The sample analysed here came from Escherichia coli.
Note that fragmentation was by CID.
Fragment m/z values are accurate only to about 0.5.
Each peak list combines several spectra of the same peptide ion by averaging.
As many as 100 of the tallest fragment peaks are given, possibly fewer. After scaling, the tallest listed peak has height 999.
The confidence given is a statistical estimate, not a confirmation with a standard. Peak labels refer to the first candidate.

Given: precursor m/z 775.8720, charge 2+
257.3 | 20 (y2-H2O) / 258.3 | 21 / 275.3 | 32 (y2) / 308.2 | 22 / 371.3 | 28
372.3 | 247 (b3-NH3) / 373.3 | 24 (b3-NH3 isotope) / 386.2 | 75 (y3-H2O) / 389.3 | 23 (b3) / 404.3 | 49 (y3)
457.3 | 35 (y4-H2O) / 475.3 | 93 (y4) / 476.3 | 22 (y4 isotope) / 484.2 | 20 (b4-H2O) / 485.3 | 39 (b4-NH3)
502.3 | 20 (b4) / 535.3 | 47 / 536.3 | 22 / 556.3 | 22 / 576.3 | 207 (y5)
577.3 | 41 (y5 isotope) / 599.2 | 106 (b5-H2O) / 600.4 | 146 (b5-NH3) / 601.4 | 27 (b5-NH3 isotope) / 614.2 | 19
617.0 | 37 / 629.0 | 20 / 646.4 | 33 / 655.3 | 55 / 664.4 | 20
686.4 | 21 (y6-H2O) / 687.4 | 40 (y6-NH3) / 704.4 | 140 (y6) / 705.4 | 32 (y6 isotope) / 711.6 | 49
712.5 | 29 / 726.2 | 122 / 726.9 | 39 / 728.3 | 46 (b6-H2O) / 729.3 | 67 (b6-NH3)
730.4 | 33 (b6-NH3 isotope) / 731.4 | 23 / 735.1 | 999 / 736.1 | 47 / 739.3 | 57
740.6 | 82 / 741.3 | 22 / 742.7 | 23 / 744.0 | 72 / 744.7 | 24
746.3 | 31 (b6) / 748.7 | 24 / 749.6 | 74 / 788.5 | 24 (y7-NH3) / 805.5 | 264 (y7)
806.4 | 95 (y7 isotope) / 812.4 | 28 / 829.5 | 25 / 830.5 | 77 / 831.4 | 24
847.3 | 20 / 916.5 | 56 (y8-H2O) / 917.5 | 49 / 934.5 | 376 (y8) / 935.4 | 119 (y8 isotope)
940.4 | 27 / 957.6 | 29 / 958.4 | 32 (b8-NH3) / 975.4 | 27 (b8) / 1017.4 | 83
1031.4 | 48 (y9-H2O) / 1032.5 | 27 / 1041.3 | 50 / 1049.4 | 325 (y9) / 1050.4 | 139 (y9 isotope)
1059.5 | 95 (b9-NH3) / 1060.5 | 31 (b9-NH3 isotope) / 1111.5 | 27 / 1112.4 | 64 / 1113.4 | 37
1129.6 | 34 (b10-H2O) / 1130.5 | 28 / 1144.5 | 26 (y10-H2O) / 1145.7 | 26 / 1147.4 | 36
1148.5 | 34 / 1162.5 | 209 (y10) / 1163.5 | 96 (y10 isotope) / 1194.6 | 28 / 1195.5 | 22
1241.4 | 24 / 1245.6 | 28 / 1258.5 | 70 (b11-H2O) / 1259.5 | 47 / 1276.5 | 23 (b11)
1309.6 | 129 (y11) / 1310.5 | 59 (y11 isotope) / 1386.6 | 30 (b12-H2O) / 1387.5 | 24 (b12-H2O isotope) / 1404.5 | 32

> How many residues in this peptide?
Its length is 13 residues.

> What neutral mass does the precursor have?
1549.729 Da, which is the difference m/z − 1.00728 multiplied by 2.

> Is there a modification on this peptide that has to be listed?
Yes, modified as follows: oxidation on M3.

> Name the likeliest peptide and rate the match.
QLM[Oxidation]LDETQTAEQK (confident, 99%)

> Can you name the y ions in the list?
y2, y3, y4, y5, y6, y7, y8, y9, y10 and y11.